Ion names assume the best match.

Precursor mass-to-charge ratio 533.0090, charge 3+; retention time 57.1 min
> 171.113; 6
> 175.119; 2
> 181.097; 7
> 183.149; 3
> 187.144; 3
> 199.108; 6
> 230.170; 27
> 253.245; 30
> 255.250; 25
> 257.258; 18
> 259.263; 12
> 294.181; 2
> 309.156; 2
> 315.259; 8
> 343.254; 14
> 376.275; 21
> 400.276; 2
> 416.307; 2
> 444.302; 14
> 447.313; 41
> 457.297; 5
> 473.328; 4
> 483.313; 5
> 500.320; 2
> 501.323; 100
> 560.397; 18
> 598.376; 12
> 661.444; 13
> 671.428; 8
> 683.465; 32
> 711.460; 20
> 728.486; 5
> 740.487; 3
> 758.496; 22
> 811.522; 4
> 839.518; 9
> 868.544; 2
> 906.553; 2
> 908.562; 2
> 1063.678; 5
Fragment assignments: [(376.275, "y1 +K[TMT6plex]"), (447.313, "y2 +A"), (560.397, "y3 +I"), (661.444, "y4 +T"), (758.496, "y5 +P"), (500.320, "y7^2 +IQ"), (343.254, "b1 +[TMT6plex]-L"), (444.302, "b2 +T"), (501.323, "b3 +G"), (598.376, "b4 +P"), (711.460, "b5 +I"), (839.518, "b6 +Q"), (740.487, "y5-H2O"), (868.544, "y6-H2O"), (483.313, "b3-H2O"), (315.259, "a1"), (416.307, "a2"), (473.328, "a3"), (683.465, "a5"), (811.522, "a6"), (171.113, "int(PT-CO)"), (181.097, "int(PT-H2O)"), (199.108, "int(PT)"), (230.170, "intact tag")]
Suggested sequence: [TMT6plex]-LTGPIQPTIAK[TMT6plex]
ID confidence: firm
Other contenders: nothing close
Modified residues: a TMT 6/10/11-plex tag on the N-terminus and a TMT 6/10/11-plex tag on K11; Theoretical neutral mass: 1596.0016 Da; Precursor mass error: +2.2 ppm; Matched intensity: 76%; Bonds covered: 10 of 10; Source protein: Leucine-rich repeat-containing N-terminal plant-type domain-containing protein (KIW84_032388, A0A9D5AYM3); Position in protein: 133-143; Species: Pisum sativum; Observed mass: 1596.005 Da

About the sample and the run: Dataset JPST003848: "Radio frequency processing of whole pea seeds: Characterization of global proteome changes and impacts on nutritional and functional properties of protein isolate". Sample organism: Lathyrus oleraceus subsp. oleraceus. Sample details: material: seed protein isolate. Digestion enzyme: trypsin. Instrument: Q Exactive.